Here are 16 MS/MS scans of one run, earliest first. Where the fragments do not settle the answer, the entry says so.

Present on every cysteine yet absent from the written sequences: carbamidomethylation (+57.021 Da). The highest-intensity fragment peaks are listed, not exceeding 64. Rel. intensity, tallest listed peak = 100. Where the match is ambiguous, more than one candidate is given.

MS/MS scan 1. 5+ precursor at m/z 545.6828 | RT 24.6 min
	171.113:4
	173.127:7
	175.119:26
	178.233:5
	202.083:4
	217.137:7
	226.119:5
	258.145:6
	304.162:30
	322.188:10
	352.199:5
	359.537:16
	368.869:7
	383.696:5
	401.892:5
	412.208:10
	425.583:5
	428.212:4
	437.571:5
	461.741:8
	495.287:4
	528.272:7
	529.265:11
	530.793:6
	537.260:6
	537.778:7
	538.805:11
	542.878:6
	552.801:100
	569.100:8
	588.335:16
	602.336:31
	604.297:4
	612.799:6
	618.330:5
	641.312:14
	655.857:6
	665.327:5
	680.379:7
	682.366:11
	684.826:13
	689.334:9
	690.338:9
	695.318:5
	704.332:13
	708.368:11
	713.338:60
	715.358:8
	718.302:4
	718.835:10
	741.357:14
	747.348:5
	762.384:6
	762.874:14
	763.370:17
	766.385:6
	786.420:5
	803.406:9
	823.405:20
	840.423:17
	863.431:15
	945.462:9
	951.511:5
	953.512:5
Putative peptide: CVIFEIPGAPDDEAVRIFLEFER at M+2 - 55%
Ions assigned: 175.119 y1; 226.119 y3^2; 304.162 y2; 412.208 y6-NH3^2; 762.384 b6; 823.405 y6-NH3; 840.423 y6; 953.512 y7

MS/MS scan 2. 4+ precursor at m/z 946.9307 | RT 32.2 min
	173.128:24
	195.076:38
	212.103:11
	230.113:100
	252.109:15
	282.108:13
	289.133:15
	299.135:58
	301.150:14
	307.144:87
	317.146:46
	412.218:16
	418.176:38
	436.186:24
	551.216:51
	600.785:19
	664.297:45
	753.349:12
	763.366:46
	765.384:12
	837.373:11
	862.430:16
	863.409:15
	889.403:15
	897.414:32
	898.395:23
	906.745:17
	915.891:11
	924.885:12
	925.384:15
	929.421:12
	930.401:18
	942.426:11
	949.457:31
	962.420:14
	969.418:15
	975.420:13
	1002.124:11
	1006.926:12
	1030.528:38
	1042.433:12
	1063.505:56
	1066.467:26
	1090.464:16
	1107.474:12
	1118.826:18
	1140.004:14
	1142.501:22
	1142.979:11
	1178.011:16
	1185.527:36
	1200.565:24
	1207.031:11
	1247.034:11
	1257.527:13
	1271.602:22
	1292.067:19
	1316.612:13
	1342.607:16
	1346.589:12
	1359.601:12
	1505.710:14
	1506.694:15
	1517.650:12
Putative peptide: TQSIYDDKNHRESNSN[+0.9840]QCVYAAHNSVVIDECK at M+2 - 30% / TQSIYDDKNHRESN[+0.9840]SNQCVYAAHNSVVIDECK at M+2 - 25% / TQSIYDDKN[+0.9840]HRESNSNQCVYAAHNSVVIDECK at M+2 - 20% / TQSIYDDKNHRESNSNQCVYAAHNSVVIDECK at M+3 - 5%
The 1 Da shift has two readings: isotope or deamidation.
Ions assigned for the first candidate: 212.103 b2-H2O; 230.113 b2; 252.109 NH internal; 289.133 y2-H2O; 299.135 b3-H2O; 301.150 NSV internal; 307.144 y2; 317.146 b3; 412.218 b4-H2O; 418.176 y3-H2O; 436.186 y3; 551.216 y4; 600.785 y10^2; 664.297 y5; 753.349 y13^2; 763.366 y6; 862.430 y7; 906.745 y23^3; 949.457 y8; 1063.505 y9; 1140.004 y20-NH3^2; 1185.527 b10-NH3; 1200.565 y10; 1271.602 y11; 1292.067 b22^2; 1359.601 y23^2; 1505.710 y13

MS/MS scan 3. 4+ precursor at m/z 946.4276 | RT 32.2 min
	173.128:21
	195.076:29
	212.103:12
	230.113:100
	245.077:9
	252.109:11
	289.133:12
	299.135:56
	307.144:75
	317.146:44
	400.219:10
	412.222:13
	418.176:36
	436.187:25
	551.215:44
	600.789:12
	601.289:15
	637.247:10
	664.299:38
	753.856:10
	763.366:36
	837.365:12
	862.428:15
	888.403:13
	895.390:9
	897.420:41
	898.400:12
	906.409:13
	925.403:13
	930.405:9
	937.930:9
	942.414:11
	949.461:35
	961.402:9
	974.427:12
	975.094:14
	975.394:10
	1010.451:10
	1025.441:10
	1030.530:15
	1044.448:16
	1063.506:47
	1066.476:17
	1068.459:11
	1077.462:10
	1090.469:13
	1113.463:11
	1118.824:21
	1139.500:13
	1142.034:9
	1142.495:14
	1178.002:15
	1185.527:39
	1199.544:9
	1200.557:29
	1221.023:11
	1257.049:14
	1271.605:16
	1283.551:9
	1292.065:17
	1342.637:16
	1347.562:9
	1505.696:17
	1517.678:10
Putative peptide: TQSIYDDKNHRESNSN[+0.9840]QCVYAAHNSVVIDECK - 65% / TQSIYDDKNHRESNSNQ[+0.9840]CVYAAHNSVVIDECK - 10% / TQSIYDDKN[+0.9840]HRESNSNQCVYAAHNSVVIDECK - 5%
Positional isomers that this scan does not fully resolve.
Ions assigned for the first candidate: 212.103 b2-H2O; 230.113 b2; 245.077 DE internal; 252.109 NH internal; 289.133 y2-H2O; 299.135 b3-H2O; 307.144 y2; 317.146 b3; 400.219 NSVV internal; 412.222 b4-H2O; 418.176 y3-H2O; 436.187 y3; 551.215 y4; 600.789 y10^2; 601.289 y10^2 isotope; 664.299 y5; 763.366 y6; 862.428 y7; 888.403 b15^2; 937.930 y16-H2O^2; 949.461 y8; 974.427 b25^3; 1063.506 y9; 1139.500 b19^2; 1185.527 b10-NH3; 1200.557 y10; 1221.023 b20^2; 1271.605 y11; 1283.551 b22-NH3^2; 1292.065 b22^2; 1342.637 y12; 1505.696 y13

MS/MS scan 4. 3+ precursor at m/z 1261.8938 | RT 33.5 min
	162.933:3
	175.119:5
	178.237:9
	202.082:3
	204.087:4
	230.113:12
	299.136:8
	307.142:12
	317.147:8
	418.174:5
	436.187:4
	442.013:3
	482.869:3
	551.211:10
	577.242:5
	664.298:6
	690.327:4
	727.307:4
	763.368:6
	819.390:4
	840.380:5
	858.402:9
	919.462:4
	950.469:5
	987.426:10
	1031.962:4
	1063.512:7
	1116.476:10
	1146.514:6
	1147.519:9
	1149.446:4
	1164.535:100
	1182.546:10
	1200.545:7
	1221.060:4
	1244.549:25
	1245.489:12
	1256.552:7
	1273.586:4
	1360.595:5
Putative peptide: TQSIYDDKN[+0.9840]HRESNSNQCVYAAHNSVVIDECK at M+1 - 30% / TQSIYDDKNHRESNSN[+0.9840]QCVYAAHNSVVIDECK at M+1 - 25% / TQSIYDDKNHRESN[+0.9840]SNQCVYAAHNSVVIDECK at M+1 - 25% / TQSIYDDKNHRESNSNQ[+0.9840]CVYAAHNSVVIDECK at M+1 - 10%
Ions assigned for the first candidate: 230.113 b2; 299.136 b3-H2O; 307.142 y2; 317.147 b3; 418.174 y3-H2O; 436.187 y3; 551.211 y4; 664.298 y5; 763.368 y6; 1063.512 y9; 1256.552 b21^2; 1360.595 b23^2

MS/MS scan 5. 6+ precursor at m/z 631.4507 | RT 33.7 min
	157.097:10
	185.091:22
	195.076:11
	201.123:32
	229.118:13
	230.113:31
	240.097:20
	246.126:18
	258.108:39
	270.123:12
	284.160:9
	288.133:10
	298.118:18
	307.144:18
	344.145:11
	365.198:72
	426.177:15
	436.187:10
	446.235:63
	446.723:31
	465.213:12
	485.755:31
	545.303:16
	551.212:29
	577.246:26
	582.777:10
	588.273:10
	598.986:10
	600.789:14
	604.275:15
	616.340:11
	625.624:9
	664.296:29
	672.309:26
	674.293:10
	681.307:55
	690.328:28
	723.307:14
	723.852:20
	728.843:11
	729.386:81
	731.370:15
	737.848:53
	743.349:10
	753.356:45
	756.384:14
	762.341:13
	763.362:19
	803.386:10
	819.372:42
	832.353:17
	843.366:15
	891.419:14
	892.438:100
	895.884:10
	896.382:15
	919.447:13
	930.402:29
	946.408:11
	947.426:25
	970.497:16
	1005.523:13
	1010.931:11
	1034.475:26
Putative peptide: TQSIYDDKNHRESNSN[+0.9840]QCVYAAHNSVVIDECK at M+1 - 20% / TQSIYDDKNHRESN[+0.9840]SNQCVYAAHNSVVIDECK at M+1 - 20% / TQSIYDDKNHRESNSNQ[+0.9840]CVYAAHNSVVIDECK at M+1 - 20% / TQSIYDDKN[+0.9840]HRESNSNQCVYAAHNSVVIDECK at M+1 - 15%
Ions assigned for the first candidate: 230.113 b2; 307.144 y2; 436.187 y3; 551.212 y4; 600.789 y10^2; 664.296 y5; 753.356 y13^2; 763.362 y6

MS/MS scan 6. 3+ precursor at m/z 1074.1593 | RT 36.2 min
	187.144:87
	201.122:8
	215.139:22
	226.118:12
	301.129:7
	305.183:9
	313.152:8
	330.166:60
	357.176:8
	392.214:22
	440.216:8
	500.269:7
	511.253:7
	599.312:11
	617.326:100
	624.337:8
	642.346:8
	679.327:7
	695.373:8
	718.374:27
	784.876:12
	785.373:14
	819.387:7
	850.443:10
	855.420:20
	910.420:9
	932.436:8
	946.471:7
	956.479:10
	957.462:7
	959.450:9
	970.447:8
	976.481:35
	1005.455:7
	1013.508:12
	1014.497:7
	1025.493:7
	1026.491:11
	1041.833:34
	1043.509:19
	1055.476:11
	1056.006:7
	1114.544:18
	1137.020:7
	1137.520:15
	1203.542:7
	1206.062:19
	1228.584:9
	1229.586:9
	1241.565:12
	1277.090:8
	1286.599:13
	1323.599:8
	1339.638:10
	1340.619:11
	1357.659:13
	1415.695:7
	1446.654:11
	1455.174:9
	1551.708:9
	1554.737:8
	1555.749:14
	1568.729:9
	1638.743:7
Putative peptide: TIDLGAAAHYTGDKAS[+79.9663]PDQNASTHTPQSSAK - 99%
Mods: phosphorylation on S16
Backbone bonds with an ion: 16 of 30
Ions assigned: 187.144 a2; 201.122 y2-NH3; 215.139 b2; 226.118 PQ internal; 301.129 HY internal; 305.183 y3; 313.152 PQS internal; 330.166 b3; 357.176 DLGA internal; 392.214 y4; 500.269 b5; 599.312 y6-H2O; 617.326 y6; 624.337 b7-H2O; 642.346 b7; 695.373 b8-H2O; 718.374 y7; 784.876 y15^2; 785.373 y15^2 isotope; 819.387 y16-H3PO4^2; 850.443 b9; 956.479 y9; 1013.508 b10; 1025.493 y10-H2O; 1026.491 y10-NH3; 1043.509 y10; 1114.544 b11; 1137.020 y22-H3PO4^2; 1137.520 y22-H3PO4^2 isotope; 1228.584 y12; 1229.586 y12 isotope; 1286.599 b13; 1340.619 y27-H3PO4^2; 1551.708 y15-NH3; 1568.729 y15

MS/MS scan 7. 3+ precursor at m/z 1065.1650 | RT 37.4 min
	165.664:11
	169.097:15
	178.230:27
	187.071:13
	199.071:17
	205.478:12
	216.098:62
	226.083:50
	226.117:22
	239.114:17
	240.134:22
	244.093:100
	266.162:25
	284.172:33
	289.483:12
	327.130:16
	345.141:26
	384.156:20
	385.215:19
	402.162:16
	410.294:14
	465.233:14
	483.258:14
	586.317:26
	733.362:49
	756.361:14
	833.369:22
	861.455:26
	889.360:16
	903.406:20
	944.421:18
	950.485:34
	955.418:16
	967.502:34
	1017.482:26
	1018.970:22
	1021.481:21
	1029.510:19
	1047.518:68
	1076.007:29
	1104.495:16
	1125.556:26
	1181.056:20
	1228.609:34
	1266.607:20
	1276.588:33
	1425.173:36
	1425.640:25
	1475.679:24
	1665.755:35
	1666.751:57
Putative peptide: NETGGGEGIEVLKNEPYENDGEKGQYTHK at M+1 - 45% / NETGGGEGIEVLKN[+0.9840]EPYENDGEKGQYTHK - 35%
The 1 Da shift has two readings: isotope or deamidation.
Ions assigned for the first candidate: 187.071 GE internal; 216.098 a2; 226.083 b2-H2O; 239.114 TH internal; 244.093 b2; 266.162 y2-H2O; 284.172 y2; 327.130 b3-H2O; 345.141 b3; 384.156 b4-H2O; 385.215 y3; 402.162 b4; 733.362 y6; 833.369 y14^2; 861.455 y7; 1018.970 y17^2; 1029.510 y9-H2O; 1047.518 y9; 1181.056 y20-NH3^2; 1276.588 y11; 1665.755 y14; 1666.751 y14 isotope

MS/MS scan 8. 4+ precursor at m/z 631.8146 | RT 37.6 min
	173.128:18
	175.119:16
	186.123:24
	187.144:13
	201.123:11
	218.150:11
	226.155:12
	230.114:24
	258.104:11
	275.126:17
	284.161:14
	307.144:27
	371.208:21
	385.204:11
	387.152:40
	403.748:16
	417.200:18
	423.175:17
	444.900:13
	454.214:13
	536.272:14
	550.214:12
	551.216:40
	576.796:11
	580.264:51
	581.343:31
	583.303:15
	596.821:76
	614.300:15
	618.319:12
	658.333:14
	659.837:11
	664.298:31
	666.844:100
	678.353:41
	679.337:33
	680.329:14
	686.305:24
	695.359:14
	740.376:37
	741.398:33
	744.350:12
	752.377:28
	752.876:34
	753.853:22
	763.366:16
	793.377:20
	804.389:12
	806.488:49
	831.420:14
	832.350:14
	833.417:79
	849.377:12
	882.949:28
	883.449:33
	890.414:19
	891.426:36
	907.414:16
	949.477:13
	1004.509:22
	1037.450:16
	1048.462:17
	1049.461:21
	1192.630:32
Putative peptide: HHAAYVNNLNATEEKYHEALAK at M+1 - 80% / HHAAYVNNLN[+0.9840]ATEEKYHEALAK - 10%
The 1 Da shift has two readings: isotope or deamidation.
Ions assigned for the first candidate: 201.123 y2-NH3; 218.150 y2; 275.126 b2; 417.200 b4; 454.214 b8^2; 580.264 b5; 659.837 y11^2; 679.337 b6; 695.359 y12^2; 752.377 y13^2; 752.876 y13^2 isotope; 793.377 b7; 907.414 b8

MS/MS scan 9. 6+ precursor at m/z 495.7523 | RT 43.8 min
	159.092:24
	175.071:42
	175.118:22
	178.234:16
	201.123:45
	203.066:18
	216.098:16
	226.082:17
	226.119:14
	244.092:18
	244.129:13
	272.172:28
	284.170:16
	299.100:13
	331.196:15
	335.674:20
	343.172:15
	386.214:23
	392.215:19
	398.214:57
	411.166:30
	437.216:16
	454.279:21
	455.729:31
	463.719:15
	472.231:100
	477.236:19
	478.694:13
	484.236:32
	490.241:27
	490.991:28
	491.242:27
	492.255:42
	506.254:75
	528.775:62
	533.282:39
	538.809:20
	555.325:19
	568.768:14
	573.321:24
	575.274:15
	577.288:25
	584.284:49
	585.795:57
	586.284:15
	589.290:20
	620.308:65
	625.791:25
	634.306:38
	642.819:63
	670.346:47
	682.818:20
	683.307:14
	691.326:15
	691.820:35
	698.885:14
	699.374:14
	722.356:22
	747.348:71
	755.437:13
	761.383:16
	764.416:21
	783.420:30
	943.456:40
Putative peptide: RADEARPNTIDFGKDDQHFTVTGLHK at M+1 - 90%
Mods: none
Backbone bonds with an ion: 9 of 25
Ions assigned: 284.170 y2; 343.172 b3; 454.279 y4; 455.729 b8^2; 506.254 b9^2; 555.325 y5; 577.288 y15^3; 620.308 b11^2; 722.356 b13^2; 755.437 y7

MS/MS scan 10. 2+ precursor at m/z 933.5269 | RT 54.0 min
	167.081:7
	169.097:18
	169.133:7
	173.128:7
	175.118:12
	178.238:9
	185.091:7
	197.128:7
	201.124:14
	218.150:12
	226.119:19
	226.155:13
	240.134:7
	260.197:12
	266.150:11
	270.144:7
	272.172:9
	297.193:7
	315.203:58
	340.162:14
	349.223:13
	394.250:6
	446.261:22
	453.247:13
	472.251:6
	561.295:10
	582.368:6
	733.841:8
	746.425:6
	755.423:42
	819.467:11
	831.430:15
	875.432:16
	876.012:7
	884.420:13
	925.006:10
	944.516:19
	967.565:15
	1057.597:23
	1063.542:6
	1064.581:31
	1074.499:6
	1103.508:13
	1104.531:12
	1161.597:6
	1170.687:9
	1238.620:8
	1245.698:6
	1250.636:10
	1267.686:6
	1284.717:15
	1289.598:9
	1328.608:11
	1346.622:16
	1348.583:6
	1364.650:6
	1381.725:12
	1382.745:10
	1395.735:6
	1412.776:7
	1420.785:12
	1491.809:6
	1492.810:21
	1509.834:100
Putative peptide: DLKPQNLLINRN[+0.9840]GELK - 99%
Mods: deamidation on N12
Backbone bonds with an ion: 12 of 15
Ions assigned: 201.124 a2; 226.119 PQ internal; 226.155 KP internal; 260.197 y2; 340.162 PQN internal; 446.261 y4; 453.247 PQNL internal; 561.295 y5; 746.425 y13-H2O^2; 755.423 y13^2; 819.467 y14^2; 831.430 y7; 876.012 y15^2; 925.006 precursor-NH3^2; 944.516 y8; 1057.597 y9; 1170.687 y10; 1267.686 y11-NH3; 1284.717 y11; 1412.776 y12; 1420.785 b12; 1491.809 y13-H2O; 1492.810 y13-NH3; 1509.834 y13

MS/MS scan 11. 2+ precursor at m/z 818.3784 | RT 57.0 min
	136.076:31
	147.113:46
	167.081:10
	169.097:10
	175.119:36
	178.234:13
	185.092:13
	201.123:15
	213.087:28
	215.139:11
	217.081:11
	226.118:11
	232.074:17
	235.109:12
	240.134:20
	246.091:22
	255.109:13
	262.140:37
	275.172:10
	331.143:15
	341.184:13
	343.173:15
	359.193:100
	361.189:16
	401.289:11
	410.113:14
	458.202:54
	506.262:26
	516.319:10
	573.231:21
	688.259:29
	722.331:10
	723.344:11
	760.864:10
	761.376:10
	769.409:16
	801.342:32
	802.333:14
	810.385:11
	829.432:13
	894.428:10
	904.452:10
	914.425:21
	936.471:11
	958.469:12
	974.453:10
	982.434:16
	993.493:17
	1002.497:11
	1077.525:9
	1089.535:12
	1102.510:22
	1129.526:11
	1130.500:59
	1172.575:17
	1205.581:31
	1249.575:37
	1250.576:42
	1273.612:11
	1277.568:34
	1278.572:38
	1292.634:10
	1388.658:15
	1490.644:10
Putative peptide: DRAN[+0.9840]DDLLSEFPDK - 99%
Mods: deamidation on N4
Backbone bonds with an ion: 11 of 13
Ions assigned: 147.113 y1; 185.092 PD-CO internal; 201.123 LS internal; 213.087 PD internal; 217.081 SE internal; 255.109 b2-NH3; 262.140 y2; 341.184 y3-H2O; 343.173 b3; 359.193 y3; 458.202 b4; 506.262 y4; 573.231 b5; 688.259 b6; 722.331 y6; 760.864 y13^2; 801.342 b7; 914.425 b8; 1102.510 a10; 1130.500 b10; 1249.575 a11; 1250.576 a11 isotope; 1277.568 b11; 1278.572 b11 isotope

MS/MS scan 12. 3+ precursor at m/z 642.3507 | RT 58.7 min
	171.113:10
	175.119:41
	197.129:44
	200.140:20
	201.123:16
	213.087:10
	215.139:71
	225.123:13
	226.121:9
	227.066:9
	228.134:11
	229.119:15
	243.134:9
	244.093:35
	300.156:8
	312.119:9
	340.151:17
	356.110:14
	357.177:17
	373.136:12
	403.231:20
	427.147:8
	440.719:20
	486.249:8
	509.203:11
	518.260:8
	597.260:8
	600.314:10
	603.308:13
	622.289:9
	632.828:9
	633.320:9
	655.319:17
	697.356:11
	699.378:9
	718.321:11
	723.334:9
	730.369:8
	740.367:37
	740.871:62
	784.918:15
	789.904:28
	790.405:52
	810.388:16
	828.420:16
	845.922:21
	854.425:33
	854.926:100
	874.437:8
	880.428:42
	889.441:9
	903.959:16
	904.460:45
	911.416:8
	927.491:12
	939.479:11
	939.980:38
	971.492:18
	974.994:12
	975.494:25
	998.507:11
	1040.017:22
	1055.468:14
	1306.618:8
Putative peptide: DLKPENLLLDEKNN[+0.9840]IR - 30% / DLKPENLLLDEKN[+0.9840]NIR - 10%
Positional isomers that this scan does not fully resolve.
Ions assigned for the first candidate: 175.119 y1; 201.123 a2; 229.119 b2; 403.231 y3; 697.356 b6; 784.918 y13^2; 889.441 y7

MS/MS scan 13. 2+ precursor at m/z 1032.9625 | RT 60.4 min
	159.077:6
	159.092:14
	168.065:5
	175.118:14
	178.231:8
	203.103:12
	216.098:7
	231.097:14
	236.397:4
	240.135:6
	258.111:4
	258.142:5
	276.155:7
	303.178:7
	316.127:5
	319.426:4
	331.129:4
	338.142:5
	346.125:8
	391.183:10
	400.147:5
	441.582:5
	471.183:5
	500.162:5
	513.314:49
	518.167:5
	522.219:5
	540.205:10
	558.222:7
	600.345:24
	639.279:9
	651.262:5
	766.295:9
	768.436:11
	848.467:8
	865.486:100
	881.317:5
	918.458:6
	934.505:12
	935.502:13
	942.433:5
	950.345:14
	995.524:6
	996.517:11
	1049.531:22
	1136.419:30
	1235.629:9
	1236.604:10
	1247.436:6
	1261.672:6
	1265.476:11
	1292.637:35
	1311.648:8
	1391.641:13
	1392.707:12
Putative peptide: NSAGGTSVGWDS[+79.9663]PPASPLQR at M+1 - 85%
Mods: phosphorylation on S12
Backbone bonds with an ion: 6 of 19
Ions assigned: 159.077 SA internal; 159.092 Imm-W; 175.118 y1; 216.098 SAG internal; 303.178 y2; 471.183 b6-NH3; 513.314 y4; 600.345 y5; 768.436 y7; 848.467 y8-NH3; 865.486 y8; 934.505 y9-H3PO4; 935.502 y9-H3PO4 isotope; 1049.531 y10-H3PO4; 1292.637 y12-H3PO4

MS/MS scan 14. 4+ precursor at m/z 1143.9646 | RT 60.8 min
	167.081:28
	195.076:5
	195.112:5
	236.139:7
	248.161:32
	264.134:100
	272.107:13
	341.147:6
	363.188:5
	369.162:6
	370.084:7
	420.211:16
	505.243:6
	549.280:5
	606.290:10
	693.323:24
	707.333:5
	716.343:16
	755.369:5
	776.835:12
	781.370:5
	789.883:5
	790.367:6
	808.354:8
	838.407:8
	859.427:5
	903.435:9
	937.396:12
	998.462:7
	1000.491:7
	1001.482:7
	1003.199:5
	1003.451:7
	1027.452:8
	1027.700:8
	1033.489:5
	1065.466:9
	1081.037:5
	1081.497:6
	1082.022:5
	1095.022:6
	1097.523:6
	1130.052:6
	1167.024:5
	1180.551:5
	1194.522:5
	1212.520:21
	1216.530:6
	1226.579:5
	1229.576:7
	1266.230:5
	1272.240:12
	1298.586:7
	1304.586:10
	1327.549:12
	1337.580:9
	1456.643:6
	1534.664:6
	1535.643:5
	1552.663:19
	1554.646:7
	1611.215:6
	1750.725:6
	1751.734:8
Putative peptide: MAS[+79.9663]PPPSGPPSAAHTPFHQS[+79.9663]PVEEKS[+79.9663]EPQDFQEDSWGDTK - 35% / MAS[+79.9663]PPPSGPPSAAHT[+79.9663]PFHQSPVEEKS[+79.9663]EPQDFQEDSWGDTK - 20% / MAS[+79.9663]PPPSGPPSAAHT[+79.9663]PFHQS[+79.9663]PVEEKSEPQDFQEDSWGDTK - 10% / MAS[+79.9663]PPPSGPPS[+79.9663]AAHTPFHQSPVEEKS[+79.9663]EPQDFQEDSWGDTK - 5%
Positional isomers that this scan does not fully resolve.
Ions assigned for the first candidate: 248.161 y2; 272.107 b3-H3PO4; 341.147 PQD internal; 363.188 y3; 369.162 b4-H3PO4; 370.084 b3; 420.211 y4; 606.290 y5; 693.323 y6; 776.835 y13^2; 808.354 y7; 937.396 y8; 1167.024 y20-H3PO4^2; 1212.520 y10; 1327.549 y11; 1534.664 y13-H2O; 1535.643 y13-NH3; 1552.663 y13; 1750.725 y15-H3PO4; 1751.734 y15-H3PO4 isotope

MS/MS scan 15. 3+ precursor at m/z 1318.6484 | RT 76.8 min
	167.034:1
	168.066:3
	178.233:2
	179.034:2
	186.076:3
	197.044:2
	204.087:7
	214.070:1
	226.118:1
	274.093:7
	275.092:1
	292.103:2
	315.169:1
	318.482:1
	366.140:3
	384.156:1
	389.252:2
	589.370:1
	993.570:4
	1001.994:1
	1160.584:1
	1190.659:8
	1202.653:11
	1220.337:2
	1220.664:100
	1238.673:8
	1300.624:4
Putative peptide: no peptide assigned

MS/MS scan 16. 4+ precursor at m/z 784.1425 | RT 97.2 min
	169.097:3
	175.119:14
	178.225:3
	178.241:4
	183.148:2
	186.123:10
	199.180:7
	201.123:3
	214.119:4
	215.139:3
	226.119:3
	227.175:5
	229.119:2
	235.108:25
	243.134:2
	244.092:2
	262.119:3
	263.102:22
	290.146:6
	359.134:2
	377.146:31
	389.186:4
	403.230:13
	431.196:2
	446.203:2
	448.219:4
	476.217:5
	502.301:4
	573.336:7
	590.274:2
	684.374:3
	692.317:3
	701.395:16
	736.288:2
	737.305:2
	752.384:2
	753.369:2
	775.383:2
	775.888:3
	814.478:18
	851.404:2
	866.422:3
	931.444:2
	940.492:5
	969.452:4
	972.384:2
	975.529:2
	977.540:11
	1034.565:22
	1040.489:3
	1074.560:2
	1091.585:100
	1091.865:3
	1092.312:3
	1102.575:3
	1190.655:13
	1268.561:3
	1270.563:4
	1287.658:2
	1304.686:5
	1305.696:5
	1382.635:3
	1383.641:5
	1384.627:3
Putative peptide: LWS[+79.9663]AKAPNDFNLKDFNVGGYIQAVLDR at M+2 - 80%
Ions assigned: 169.097 AP internal; 175.119 y1; 186.123 NV-CO internal; 201.123 LD-CO internal; 214.119 NV internal; 229.119 LD internal; 235.108 DF-CO internal; 262.119 FN internal; 263.102 DF internal; 290.146 y2; 377.146 NDF internal; 403.230 y3; 476.217 DFNV internal; 502.301 y4; 573.336 y5; 684.374 y6-NH3; 701.395 y6; 775.383 y14-NH3^2; 775.888 y14-NH3^2 isotope; 814.478 y7; 977.540 y8; 1034.565 y9; 1040.489 b18-H2O^2; 1074.560 y10-NH3; 1091.585 y10; 1190.655 y11; 1304.686 y12; 1305.696 y12 isotope

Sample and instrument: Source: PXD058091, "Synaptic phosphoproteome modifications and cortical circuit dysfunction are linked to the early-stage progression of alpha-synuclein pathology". The specimen is from Mus musculus. Sample conditions: strain: C57; material: sensorimotor cortex homogenate; treatment: alpha-synuclein preformed fibrils; time: 3 months post-injection; extract: phosphopeptide enrichment (PolyMAC). The proteins underwent trypsin digestion. How were the spectra acquired? On Orbitrap Fusion Lumos, using HCD.